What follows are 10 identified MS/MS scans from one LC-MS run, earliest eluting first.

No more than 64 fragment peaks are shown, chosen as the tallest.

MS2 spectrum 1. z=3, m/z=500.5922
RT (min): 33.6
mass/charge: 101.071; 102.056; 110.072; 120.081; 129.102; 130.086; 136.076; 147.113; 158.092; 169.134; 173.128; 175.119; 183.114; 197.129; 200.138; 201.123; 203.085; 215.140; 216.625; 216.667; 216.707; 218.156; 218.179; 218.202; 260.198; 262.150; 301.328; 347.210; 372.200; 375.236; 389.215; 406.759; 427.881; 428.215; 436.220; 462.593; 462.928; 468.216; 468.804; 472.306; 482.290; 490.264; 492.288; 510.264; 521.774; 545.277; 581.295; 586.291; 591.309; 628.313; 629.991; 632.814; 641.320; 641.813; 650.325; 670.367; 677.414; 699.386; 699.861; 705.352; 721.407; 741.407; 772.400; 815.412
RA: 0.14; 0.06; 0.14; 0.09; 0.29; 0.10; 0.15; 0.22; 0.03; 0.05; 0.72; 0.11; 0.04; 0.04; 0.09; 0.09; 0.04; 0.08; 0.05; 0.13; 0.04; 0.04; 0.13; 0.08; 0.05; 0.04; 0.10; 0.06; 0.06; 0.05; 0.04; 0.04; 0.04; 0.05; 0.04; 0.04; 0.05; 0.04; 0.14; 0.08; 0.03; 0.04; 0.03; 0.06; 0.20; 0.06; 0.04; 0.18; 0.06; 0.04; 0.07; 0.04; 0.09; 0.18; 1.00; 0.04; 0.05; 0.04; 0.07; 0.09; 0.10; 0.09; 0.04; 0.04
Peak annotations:
175.119  y1
347.210  y3
510.264  y4
815.412  y7
521.774  y9++
586.291  y10++
650.325  y11++
699.861  y12++
201.123  b2
158.092  y1-NH3
641.320  y11-H2O++
641.813  y11-NH3++
183.114  b2-H2O
173.128  a2
428.215  VQEA internal
101.071  Imm-Q
102.056  Imm-E
120.081  Imm-F
136.076  Imm-Y
Candidates:
#1 TVQEARGTFYTAR, probability 99%
Share of listed intensity explained: 51%
Cleavages seen: 8 of 12

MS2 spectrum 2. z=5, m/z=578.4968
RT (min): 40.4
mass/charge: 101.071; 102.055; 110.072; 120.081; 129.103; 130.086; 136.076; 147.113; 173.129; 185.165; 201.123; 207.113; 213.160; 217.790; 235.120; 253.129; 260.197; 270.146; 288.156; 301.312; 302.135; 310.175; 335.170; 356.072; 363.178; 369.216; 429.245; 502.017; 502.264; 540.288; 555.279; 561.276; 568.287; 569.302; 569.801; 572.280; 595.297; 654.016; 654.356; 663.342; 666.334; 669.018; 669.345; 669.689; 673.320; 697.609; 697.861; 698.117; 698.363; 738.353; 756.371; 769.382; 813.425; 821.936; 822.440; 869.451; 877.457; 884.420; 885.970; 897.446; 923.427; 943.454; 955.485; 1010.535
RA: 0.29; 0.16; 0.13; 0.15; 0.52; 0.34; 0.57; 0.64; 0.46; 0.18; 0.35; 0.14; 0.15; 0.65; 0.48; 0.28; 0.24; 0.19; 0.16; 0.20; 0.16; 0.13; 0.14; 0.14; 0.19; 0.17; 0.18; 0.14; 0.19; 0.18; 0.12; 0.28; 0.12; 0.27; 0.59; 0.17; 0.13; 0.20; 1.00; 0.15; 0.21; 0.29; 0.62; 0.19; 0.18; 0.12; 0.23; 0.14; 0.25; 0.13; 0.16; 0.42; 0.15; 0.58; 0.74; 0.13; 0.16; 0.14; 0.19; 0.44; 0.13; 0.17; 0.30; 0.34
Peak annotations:
147.113  y1
310.175  y2
673.320  y5
821.936  y13++
885.970  y14++
669.018  y16+++
897.446  y22+++
540.288  b5
335.170  b6++
756.371  b7
884.420  b8
654.016  b17+++
129.103  y1-H2O
130.086  y1-NH3
813.425  y13-NH3++
877.457  y14-NH3++
738.353  b7-H2O
363.178  QPH internal
568.287  PRNAE internal
101.071  Imm-Q
102.055  Imm-E
110.072  Imm-H
120.081  Imm-F
136.076  Imm-Y
822.440  y13++ isotope
Candidates:
#1 TPRNAESQPHQPPLRLHQQFESYK, probability 90%
Share of listed intensity explained: 40%
Cleavages seen: 11 of 23

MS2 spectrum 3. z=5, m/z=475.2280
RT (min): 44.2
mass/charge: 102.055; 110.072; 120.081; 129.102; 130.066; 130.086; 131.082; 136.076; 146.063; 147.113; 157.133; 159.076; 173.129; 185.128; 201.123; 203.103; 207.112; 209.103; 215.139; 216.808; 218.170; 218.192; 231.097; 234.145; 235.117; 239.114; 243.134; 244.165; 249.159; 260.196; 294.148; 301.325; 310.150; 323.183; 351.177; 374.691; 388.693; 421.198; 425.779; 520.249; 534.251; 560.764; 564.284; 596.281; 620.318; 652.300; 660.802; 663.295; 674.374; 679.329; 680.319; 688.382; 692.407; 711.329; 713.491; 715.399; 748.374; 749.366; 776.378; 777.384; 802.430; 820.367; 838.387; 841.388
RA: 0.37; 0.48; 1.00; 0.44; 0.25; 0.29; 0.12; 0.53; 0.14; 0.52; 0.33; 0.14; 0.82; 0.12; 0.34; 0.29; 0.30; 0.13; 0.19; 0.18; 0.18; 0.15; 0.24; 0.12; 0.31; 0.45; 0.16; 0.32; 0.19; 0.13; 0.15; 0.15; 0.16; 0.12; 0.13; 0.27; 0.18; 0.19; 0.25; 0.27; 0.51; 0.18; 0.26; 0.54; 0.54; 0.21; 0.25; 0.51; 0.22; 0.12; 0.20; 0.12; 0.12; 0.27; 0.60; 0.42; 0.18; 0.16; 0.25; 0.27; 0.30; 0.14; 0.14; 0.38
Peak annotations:
147.113  y1
294.148  y2
520.249  y4
841.388  y7
421.198  y7++
560.764  y10++
596.281  y11++
660.802  y12++
711.329  y13++
680.319  b6
838.387  b8
129.102  y1-H2O
130.086  y1-NH3
564.284  y11-CH4SO++
679.329  y13-CH4SO++
820.367  b8-H2O
351.177  AAAH internal
102.055  Imm-E
110.072  Imm-H
Candidates:
#1 APHWTSASLTEAAAHPHSPEM(ox)K, probability 90%
Share of listed intensity explained: 30%
Cleavages seen: 10 of 21

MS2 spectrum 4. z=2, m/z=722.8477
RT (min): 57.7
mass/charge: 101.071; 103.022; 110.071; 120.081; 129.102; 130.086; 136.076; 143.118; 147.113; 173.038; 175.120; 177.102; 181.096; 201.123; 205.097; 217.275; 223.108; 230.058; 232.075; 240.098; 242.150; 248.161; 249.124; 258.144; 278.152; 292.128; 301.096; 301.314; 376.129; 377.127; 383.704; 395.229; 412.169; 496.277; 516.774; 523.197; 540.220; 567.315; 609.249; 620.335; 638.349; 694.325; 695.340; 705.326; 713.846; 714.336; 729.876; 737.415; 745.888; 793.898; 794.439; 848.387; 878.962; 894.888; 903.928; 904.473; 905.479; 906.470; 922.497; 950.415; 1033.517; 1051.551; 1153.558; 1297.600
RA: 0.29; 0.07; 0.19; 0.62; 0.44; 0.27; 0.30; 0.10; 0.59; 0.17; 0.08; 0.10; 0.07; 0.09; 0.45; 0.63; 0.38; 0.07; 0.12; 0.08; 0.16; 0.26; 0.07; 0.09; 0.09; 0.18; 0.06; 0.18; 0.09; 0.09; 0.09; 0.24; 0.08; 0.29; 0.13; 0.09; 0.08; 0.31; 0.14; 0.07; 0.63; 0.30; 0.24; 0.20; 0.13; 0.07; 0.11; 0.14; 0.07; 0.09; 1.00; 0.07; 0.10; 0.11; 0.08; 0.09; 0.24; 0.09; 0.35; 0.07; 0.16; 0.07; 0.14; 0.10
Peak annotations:
147.113  y1
248.161  y2
395.229  y3
496.277  y4
567.315  y5
638.349  y6
737.415  y7
794.439  y8
922.497  y9
1153.558  y11
205.097  b2
292.128  b3
523.197  b5
129.102  y1-H2O
130.086  y1-NH3
620.335  y6-H2O
905.479  y9-NH3
1033.517  y10-NH3
516.774  y10-H2O++
377.127  b4-H2O
177.102  a2
713.846  precursor-H2O++
714.336  precursor-NH3++
232.075  CQ internal
242.150  VAA internal
249.124  TF internal
376.129  GSCQ internal
101.071  Imm-Q
120.081  Imm-F
Candidates:
#1 FGSCQQGVAATFTK, probability 99%
Share of listed intensity explained: 62%
Cleavages seen: 11 of 13

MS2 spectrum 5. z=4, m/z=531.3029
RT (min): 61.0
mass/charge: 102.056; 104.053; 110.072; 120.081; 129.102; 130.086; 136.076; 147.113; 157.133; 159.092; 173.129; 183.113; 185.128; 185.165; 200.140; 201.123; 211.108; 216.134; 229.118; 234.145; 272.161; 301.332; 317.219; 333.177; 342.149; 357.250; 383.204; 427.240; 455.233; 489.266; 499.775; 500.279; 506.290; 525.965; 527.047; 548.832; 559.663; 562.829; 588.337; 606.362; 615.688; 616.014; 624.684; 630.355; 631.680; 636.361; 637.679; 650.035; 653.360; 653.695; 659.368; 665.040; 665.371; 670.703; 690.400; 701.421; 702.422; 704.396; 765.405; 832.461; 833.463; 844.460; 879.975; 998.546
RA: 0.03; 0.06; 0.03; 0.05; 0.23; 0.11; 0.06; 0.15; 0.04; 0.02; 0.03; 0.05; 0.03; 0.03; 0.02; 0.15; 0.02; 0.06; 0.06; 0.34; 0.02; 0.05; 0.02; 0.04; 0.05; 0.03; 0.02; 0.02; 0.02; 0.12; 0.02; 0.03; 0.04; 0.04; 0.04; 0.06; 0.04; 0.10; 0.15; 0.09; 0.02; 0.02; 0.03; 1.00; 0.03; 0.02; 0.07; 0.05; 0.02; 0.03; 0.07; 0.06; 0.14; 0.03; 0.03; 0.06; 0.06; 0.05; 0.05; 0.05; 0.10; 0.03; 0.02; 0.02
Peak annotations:
147.113  y1
234.145  y2
998.546  y8
499.775  y8++
185.128  b2
506.290  b9++
562.829  b10++
704.396  b12++
559.663  b14+++
630.355  b16+++
659.368  b17+++
129.102  y1-H2O
130.086  y1-NH3
216.134  y2-H2O
157.133  a2
527.047  precursor-NH3++++
272.161  GTL internal
765.405  PWLRPD internal
102.056  Imm-E
159.092  Imm-W
500.279  y8++ isotope
Candidates:
#1 LAELRRNGTLPWLRPDSK, probability 90%
Share of listed intensity explained: 54%
Cleavages seen: 7 of 17
Probable co-eluting peptide: EVMIVGVGEK/2 at m/z 530.79, with b2 229.118, y3 333.177, y5 489.266, y6 588.337, y7 701.421, y8 832.461

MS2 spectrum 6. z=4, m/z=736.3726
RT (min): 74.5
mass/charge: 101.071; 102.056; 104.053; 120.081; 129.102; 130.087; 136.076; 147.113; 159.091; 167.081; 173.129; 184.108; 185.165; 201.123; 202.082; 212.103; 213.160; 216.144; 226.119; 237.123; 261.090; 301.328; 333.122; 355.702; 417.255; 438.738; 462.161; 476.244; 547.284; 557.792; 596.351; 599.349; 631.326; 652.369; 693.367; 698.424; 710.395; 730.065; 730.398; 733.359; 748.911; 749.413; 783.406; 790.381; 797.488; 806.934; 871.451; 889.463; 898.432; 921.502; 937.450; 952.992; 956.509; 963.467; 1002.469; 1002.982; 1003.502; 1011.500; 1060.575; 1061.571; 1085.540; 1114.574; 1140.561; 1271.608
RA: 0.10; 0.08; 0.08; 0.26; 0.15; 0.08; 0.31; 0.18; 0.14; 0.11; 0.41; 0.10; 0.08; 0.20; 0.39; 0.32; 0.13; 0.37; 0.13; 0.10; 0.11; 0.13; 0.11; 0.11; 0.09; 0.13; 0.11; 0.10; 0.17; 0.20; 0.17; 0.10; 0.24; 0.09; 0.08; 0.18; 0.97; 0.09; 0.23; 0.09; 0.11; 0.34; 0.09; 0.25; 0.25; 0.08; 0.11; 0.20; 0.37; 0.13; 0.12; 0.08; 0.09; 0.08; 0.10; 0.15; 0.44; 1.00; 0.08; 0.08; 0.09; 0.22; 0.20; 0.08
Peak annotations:
147.113  y1
476.244  y4
547.284  y5
733.359  y6
790.381  y7
937.450  y8
1011.500  y17++
596.351  b6
710.395  b7
355.702  b7++
921.502  b9
1003.502  b18++
129.102  y1-H2O
130.087  y1-NH3
1002.982  y17-NH3++
693.367  b7-NH3
101.071  Imm-Q
102.056  Imm-E
120.081  Imm-F
159.091  Imm-W
Candidates:
#1 ASRPIANPNPGFRQQLEEFGWANSQK, probability 90%
Share of listed intensity explained: 40%
Cleavages seen: 9 of 25
Probable co-eluting peptide: SNMEIDMTYQLK/2 at m/z 736.84, with b2 202.082, b3 333.122, y5 652.369, y6 783.406, y7 898.432, y9 1140.561, y10 1271.608

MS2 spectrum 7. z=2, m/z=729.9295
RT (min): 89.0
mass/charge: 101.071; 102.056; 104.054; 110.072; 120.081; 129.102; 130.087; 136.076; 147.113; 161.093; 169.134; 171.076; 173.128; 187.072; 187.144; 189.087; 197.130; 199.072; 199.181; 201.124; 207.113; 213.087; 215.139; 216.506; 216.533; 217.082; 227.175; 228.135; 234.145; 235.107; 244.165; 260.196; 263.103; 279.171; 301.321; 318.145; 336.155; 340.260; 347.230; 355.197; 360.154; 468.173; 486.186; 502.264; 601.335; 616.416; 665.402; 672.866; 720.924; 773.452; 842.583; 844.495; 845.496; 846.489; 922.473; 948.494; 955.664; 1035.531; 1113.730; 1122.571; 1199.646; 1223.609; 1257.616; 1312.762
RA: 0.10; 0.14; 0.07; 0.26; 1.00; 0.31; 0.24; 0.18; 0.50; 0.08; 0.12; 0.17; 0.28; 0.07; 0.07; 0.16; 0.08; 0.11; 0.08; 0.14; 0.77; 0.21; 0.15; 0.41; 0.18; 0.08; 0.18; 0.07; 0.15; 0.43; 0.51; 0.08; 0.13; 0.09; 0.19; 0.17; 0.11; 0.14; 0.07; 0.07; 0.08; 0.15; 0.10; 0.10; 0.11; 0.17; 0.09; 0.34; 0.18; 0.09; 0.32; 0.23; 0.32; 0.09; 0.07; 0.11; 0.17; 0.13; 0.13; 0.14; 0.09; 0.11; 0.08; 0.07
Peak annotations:
147.113  y1
260.196  y2
616.416  y5
842.583  y7
955.664  y8
1113.730  y10
665.402  y12++
217.082  b2
1199.646  b11
1312.762  b12
129.102  y1-H2O
130.087  y1-NH3
199.072  b2-H2O
486.186  b5-H2O
102.056  a1
189.087  a2
720.924  precursor-H2O++
340.260  LLL internal
Candidates:
#1 ESEGTLLLSRLIK, probability 99%
Share of listed intensity explained: 26%
Cleavages seen: 8 of 12

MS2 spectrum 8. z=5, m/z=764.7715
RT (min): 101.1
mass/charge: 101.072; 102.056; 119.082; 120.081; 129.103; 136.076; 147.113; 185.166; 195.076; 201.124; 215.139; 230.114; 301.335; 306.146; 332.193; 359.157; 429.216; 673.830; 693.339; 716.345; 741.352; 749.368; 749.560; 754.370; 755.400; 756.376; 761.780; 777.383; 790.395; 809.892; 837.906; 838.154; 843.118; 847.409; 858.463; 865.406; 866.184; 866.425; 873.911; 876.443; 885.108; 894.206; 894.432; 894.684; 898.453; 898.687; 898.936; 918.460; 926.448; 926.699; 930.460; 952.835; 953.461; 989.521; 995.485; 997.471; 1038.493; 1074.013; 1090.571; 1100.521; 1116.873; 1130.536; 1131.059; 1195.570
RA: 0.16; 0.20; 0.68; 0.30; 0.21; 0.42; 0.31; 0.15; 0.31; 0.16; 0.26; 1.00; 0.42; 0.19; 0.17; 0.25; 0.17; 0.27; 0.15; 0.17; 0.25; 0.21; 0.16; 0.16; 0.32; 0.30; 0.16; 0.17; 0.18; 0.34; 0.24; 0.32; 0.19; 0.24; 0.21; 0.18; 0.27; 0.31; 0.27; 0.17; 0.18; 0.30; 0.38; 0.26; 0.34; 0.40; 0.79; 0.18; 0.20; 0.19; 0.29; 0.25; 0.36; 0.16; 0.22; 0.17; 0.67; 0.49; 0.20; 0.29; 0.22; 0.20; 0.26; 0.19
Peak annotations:
147.113  y1
332.193  y3
997.471  y8
741.352  y12++
809.892  y13++
873.911  y14++
930.460  y15++
1038.493  y17++
1074.013  y18++
1116.873  y28+++
230.114  b2
359.157  b3
716.345  b12++
129.103  y1-H2O
865.406  y14-NH3++
101.072  Imm-Q
102.056  Imm-E
136.076  Imm-Y
Candidates:
#1 TQELNMLREQTSELASELQHRQAEYEELMGQK, probability 90%
Share of listed intensity explained: 32%
Cleavages seen: 13 of 31

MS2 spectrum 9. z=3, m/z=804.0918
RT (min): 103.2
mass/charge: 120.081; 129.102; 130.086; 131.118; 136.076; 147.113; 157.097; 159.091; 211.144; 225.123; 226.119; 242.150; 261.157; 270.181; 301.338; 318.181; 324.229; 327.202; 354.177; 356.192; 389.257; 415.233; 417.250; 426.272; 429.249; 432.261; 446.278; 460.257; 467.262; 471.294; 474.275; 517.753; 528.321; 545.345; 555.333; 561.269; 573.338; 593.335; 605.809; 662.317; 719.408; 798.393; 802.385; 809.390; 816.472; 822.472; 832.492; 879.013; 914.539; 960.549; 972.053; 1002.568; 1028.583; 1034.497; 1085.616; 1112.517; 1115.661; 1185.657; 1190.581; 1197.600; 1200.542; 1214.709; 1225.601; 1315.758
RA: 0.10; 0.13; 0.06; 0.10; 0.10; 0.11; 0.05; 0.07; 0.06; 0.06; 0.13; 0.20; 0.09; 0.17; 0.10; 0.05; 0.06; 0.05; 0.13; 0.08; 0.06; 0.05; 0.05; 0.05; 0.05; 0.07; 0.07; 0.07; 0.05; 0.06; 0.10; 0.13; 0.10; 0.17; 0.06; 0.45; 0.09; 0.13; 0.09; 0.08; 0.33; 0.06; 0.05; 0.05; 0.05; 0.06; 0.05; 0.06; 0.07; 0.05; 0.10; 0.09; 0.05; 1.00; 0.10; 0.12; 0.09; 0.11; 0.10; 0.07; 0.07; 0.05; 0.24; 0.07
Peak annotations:
147.113  y1
719.408  y6
832.492  y7
960.549  y8
1185.657  y10
593.335  y10++
1112.517  b8
1225.601  b9
129.102  y1-H2O
130.086  y1-NH3
1197.600  a9
354.177  PQQ internal
467.262  LPQQ internal
120.081  Imm-F
136.076  Imm-Y
159.091  Imm-W
Candidates:
#1 YWDQRYTVLPQQIPSFLQK, probability 90%
Share of listed intensity explained: 27%
Cleavages seen: 6 of 18

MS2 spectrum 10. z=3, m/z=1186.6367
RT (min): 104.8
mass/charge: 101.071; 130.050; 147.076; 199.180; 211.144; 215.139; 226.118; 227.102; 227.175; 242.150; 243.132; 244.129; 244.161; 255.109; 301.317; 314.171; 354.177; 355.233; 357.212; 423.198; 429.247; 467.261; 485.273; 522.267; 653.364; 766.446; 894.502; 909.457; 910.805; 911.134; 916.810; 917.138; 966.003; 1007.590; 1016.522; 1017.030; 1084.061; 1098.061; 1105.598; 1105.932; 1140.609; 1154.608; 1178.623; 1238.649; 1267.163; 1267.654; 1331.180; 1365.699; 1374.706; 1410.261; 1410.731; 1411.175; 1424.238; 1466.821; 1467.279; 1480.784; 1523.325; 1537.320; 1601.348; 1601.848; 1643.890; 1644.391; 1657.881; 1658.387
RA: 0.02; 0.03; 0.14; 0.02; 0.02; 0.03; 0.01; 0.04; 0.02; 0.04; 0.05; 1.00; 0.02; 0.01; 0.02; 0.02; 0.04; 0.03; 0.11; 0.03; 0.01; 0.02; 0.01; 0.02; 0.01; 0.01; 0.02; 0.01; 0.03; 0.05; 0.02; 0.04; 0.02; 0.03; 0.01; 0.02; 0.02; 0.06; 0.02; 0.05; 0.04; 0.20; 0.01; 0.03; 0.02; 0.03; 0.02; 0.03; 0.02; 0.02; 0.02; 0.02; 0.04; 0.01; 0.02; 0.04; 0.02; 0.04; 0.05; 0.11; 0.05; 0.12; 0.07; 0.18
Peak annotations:
147.076  y1
244.129  y2
357.212  y3
485.273  y4
1658.387  y30++
1105.932  y30+++
243.132  b2
314.171  b3
909.457  b16++
966.003  b17++
1016.522  b18++
1098.061  b19++
1154.608  b20++
1238.649  b22++
1267.163  b23++
1331.180  b24++
1374.706  b25++
1424.238  b26++
1480.784  b27++
1537.320  b28++
1601.348  b29++
1657.881  b30++
130.050  y1-NH3
226.118  y2-H2O
227.102  y2-NH3
467.261  y4-H2O
1007.590  y9-H2O
1365.699  b25-H2O++
215.139  a2
199.180  LL-CO internal
211.144  LP internal
227.175  LL internal
242.150  QL internal
354.177  PAGQ internal
355.233  LLQ internal
101.071  Imm-Q
1017.030  b18++ isotope
1267.654  b23++ isotope
1601.848  b29++ isotope
Candidates:
#1 LEAAEDIAYQLSRSRNITYLPAGQSVLLQLPQ, probability 99%
Share of listed intensity explained: 80%
Cleavages seen: 17 of 31

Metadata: Sampled organism(s): Mus musculus. Experimental condition: strain: C57BL/10J; extract: SDS lysate, MED FASP LysC and trypsin digest. The proteins had been digested by trypsin. Precursors were fragmented using HCD; instrument: Q Exactive HF.